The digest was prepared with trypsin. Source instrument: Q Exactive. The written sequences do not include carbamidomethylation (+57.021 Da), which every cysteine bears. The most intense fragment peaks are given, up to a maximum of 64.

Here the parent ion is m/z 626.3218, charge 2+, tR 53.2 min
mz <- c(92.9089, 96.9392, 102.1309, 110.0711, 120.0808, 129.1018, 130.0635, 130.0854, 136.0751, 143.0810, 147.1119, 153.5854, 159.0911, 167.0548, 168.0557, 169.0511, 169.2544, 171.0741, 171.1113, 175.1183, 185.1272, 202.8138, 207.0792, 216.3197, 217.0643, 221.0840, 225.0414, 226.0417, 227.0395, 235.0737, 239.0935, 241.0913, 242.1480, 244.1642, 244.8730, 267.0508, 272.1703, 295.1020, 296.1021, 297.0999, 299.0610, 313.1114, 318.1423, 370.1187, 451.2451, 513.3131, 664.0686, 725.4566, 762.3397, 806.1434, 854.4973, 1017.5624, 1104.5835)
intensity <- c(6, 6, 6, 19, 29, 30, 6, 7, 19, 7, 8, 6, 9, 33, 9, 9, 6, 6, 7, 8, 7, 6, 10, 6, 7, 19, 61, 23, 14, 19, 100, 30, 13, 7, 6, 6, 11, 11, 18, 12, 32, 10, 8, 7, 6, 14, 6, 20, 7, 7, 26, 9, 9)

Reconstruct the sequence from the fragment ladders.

The precursor at m/z 626.3218, charge 2+, has a neutral mass of 1250.629 Da.

The y series goes from the C-terminus, and its starting value is water plus a proton (19.018):
y1 175.1183: +156.1005 = R
y2 272.1703: +97.0520 = P
y4 513.3131: +241.1428 = maybe L/I + Q; order not shown
y6 725.4566: +212.1435 = maybe L/I + V; order not shown
y7 854.4973: +129.0407 = E
y8 1017.5624: +163.0651 = Y
y9 1104.5835: +87.0211 = S
Between the last y ion and the whole peptide (MH+): 147.05 = M(+15.99)

So far the sequence reads M(ox)SYE{212.1435}{241.1428}PR, with masses in place of the unread parts.

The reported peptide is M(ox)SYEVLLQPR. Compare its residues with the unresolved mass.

VL weighs 212.152, for the gap of 212.1435.
LQ weighs 241.143, for the gap of 241.1428.
Total: 1250.633 Da calculated, 1250.629 Da from the precursor.

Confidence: 0.99
Explained peaks:
* 136.0751 = immonium Y
* 171.0741 = b2-CH4SO
* 175.1183 = y1
* 207.0792 = a2
* 217.0643 = b2-H2O
* 235.0737 = b2
* 272.1703 = y2
* 513.3131 = y4
* 725.4566 = y6
* 854.4973 = y7
* 1017.5624 = y8
* 1104.5835 = y9